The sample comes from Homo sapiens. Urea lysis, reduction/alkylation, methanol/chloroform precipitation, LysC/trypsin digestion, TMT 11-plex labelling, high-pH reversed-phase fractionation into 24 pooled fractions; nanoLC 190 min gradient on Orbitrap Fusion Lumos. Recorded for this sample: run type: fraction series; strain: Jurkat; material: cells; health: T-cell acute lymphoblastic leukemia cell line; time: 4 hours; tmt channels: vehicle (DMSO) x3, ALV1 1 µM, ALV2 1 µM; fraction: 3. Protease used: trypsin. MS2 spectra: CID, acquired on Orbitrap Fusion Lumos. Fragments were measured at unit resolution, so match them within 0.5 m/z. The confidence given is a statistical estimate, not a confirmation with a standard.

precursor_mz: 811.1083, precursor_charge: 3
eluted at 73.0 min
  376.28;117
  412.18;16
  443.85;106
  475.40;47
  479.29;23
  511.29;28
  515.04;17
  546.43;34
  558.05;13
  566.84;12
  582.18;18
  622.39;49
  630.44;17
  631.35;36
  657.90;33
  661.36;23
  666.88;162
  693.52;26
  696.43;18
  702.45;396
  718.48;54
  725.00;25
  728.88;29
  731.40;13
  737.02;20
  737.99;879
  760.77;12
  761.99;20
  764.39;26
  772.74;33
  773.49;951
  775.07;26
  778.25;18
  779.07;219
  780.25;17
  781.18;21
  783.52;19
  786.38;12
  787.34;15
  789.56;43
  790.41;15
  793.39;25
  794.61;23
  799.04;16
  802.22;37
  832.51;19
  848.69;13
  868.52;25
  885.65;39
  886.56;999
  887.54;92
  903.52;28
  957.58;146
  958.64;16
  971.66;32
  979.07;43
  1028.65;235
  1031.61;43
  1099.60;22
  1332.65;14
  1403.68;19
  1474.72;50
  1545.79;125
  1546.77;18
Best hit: (tmt)-DITATTAQTEAAAAPAGDAVK(tmt) (near certain)
Formula: C98[13C]8H177N25[15N]2O37
Calculated mass: 2430.3008 Da
Share of listed intensity explained: 85%
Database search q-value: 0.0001
Protein: 3'-5' exoribonuclease HELZ2 (HELZ2, Q9BYK8)
Location: 1258-1278
Species: Homo sapiens
Peak labels:
376.28	y1
443.85	y7(2+)
475.40	y2
479.29	y8(2+)
546.43	y3
622.39	b10-H2O(2+)
630.44	b4
631.35	b10(2+)
657.90	b11-H2O(2+)
661.36	y4
666.88	b11(2+)
693.52	b12-H2O(2+)
702.45	b12(2+)
718.48	y5
728.88	b13-H2O(2+)
731.40	b5
737.99	b13(2+)
764.39	b14-H2O(2+)
773.49	b14(2+)
789.56	y6
790.41	y6 M+1
832.51	b6
868.52	y7-H2O
886.56	y7
887.54	y7 M+1
903.52	b7
957.58	y8
958.64	y8 M+1
1028.65	y9
1031.61	b8
1099.60	y10
1474.72	b13
1545.79	b14
1546.77	b14 M+1